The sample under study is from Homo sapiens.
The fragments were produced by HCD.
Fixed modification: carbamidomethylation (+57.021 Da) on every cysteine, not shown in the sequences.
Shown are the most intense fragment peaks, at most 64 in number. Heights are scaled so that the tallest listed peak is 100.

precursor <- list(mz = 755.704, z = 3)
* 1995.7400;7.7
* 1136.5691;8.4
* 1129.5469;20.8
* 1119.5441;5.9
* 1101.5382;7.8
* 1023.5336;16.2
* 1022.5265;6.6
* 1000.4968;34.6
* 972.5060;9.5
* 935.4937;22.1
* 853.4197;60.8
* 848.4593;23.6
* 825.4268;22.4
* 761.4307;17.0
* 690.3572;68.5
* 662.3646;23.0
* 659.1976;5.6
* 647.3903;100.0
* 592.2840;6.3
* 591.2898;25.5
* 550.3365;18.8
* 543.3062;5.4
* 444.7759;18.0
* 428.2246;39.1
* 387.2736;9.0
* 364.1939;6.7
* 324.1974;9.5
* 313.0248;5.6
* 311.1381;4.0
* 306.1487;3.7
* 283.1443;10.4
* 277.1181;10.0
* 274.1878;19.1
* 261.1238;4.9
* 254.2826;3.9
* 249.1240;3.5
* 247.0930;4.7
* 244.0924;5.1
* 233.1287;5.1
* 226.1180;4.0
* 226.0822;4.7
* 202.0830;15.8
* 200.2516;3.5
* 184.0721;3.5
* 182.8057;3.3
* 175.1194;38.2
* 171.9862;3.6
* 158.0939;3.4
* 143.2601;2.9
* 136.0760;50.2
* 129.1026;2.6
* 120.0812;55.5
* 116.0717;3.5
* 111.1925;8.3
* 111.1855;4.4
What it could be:
#1 RVGDYVYFENSSSNPYLVR, 99%
Formula: C102H149N27O32 | Bonds covered: 15 of 18 | Measured neutral mass: 2264.090 Da
Ions assigned:
y1	175.12
y2	274.19
y3	387.27
y4	550.34
y5	647.39
y5^2+	324.20
y6	761.43
y7	848.46
y8	935.49
y9	1022.53
y10	1136.57
b4	428.22
b5	591.29
b6	690.36
b7	853.42
b8	1000.50
y1-NH3	158.09
y10-NH3	1119.54
a6	662.36
a7	825.43
int. NS-H2O	184.07
int. NS	202.08
int. EN-H2O	226.08
int. PY-CO	233.13
int. EN	244.09
int. FE-CO	249.12
int. PY	261.12
int. FE	277.12
int. YF-CO	283.14
int. YF	311.14
imm F	120.08
imm Y	136.08